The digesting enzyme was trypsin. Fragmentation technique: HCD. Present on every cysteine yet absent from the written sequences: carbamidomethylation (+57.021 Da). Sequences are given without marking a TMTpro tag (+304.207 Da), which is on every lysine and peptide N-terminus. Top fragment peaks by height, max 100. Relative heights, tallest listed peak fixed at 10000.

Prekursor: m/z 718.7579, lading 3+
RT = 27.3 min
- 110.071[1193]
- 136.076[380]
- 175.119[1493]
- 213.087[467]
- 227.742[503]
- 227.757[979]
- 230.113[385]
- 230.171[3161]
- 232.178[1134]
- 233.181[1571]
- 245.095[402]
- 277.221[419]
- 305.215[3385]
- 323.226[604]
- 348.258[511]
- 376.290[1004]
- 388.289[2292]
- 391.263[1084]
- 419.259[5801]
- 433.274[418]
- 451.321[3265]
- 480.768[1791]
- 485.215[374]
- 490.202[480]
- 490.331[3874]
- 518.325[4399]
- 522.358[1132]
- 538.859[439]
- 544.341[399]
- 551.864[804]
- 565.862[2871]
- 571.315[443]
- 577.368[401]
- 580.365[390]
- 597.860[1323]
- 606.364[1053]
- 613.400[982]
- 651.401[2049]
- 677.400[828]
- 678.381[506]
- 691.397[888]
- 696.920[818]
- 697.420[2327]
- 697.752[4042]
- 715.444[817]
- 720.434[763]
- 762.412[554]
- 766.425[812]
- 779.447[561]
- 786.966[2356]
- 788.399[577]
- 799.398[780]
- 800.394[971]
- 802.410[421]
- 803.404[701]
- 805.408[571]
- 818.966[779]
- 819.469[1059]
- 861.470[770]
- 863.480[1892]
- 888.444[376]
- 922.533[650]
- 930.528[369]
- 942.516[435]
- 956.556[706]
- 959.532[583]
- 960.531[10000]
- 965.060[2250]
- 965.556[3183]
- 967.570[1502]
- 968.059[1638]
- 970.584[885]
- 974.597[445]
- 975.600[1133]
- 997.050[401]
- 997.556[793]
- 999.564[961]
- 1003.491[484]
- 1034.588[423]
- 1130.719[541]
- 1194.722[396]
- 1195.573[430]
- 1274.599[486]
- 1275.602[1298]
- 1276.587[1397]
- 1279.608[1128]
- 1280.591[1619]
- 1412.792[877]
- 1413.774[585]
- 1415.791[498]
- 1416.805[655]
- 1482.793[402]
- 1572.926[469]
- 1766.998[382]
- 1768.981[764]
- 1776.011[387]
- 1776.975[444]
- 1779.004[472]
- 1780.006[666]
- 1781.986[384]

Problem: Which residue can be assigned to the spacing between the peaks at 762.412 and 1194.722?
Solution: Spacing 432.310 -> lysine (K) with a TMTpro tag, residue mass 432.302.

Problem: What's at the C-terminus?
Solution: K, lysine.

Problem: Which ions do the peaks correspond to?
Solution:
- y1, 451.32
- y2, 522.36
- y3, 651.40
- y4, 766.43
- y5, 863.48
- y6, 960.53
- y6^2, 480.77
- y7^2, 696.92
- y9^2, 818.97
- b1, 419.26
- b2, 518.33
- b4, 762.41
- b5, 1194.72
- b5^2, 597.86
- y6-H2O, 942.52
- y9-CH4SO, 1572.93
- y9-CH4SO^2, 786.97
- b5-CH4SO, 1130.72
- a1, 391.26
- a2, 490.33
- parent-CH4SO^3, 697.42
- internal PM(ox)K, 677.40
- tag ion, 305.22
- parent-CH4SO^3 iso1, 697.75
- y9^2 iso1, 819.47

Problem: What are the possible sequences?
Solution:
* NVPM(ox)KPPDEAK (fairly high)

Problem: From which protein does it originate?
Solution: Bromodomain-containing protein 9 (BRD9, Q9H8M2), residues 464 to 474.

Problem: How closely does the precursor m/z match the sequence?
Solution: The error is +8.5 ppm relative to the theoretical m/z of 718.7518.